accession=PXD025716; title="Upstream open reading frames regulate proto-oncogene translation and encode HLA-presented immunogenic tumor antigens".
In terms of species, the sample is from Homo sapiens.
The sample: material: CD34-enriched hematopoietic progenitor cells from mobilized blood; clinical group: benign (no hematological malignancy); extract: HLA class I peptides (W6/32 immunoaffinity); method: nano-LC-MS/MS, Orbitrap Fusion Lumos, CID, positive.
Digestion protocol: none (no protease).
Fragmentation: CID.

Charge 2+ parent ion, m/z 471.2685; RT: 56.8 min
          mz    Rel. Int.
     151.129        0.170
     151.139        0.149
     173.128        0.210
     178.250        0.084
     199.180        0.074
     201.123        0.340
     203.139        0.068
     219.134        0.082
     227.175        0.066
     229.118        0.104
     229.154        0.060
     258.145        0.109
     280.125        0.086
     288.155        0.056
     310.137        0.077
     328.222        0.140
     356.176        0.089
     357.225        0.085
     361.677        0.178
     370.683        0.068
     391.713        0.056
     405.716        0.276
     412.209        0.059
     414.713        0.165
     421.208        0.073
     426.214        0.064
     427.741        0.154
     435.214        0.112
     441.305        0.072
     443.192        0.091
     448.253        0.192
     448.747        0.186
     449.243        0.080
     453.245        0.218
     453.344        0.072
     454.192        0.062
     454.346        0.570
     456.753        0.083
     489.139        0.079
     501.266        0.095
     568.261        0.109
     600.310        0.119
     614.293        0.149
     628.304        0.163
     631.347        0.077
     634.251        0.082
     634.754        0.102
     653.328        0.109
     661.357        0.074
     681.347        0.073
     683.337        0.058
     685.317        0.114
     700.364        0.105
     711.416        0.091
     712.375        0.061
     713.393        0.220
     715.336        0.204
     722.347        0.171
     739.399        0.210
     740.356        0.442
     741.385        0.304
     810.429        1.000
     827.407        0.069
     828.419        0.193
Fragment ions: 203.139: y2+ +AL, 739.399: b7+, 810.429: b8+ +A, 600.310: y6-H2O+, 713.393: y7-H2O+
Candidate sequences:
#1 LPLASQEAL 85%
#2 none of these 15%
Theoretical neutral mass: 940.5229 Da
Precursor error: -0.5 ppm
Matched intensity: 17%
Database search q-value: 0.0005